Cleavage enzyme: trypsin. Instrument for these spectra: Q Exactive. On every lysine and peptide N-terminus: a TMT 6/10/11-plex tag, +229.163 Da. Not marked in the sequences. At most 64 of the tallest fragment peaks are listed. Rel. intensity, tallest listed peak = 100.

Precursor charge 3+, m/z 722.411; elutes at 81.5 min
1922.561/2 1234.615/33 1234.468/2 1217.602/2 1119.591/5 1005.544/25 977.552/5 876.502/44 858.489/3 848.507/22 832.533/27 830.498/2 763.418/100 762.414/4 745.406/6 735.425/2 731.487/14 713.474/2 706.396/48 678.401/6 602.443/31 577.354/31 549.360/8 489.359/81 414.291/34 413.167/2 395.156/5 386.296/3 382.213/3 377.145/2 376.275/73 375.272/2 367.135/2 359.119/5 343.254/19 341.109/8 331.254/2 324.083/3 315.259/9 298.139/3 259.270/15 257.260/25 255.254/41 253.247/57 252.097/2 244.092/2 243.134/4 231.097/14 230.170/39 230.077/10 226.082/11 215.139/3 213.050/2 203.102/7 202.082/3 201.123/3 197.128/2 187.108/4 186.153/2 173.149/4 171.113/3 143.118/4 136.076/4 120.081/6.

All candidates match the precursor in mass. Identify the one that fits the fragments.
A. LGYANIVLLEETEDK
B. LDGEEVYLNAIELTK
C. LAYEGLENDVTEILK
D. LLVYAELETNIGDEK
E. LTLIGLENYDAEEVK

Option C, LAYEGLENDVTEILK. Matching the b and y ions to the spectrum gives 2 for A, 3 for B, 14 for C, 3 for D and 2 for E.

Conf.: 0.99
Peak identities: immonium Y 136.076; GL-CO internal 143.118; GL internal 171.113; VT internal 201.123; ND-CO internal 202.082; TE-CO internal 203.102; LE-CO internal 215.139; EN-H2O internal 226.082; ND internal 230.077; tag ion 230.170; TE internal 231.097; LE internal 243.134; EN internal 244.092; a1+ 315.259; END-H2O internal 341.109; b1+ 343.254; END internal 359.119; y1+ 376.275; a2+ 386.296; b2+ 414.291; y2+ 489.359; a3+ 549.360; b3+ 577.354; y3+ 602.443; a4+ 678.401; b4+ 706.396; y4-H2O+ 713.474; y4+ 731.487; a5+ 735.425; b5-H2O+ 745.406; b5+ 763.418; y5+ 832.533; a6+ 848.507; b6-H2O+ 858.489; b6+ 876.502; a7+ 977.552; b7+ 1005.544; b8+ 1119.591; b9+ 1234.615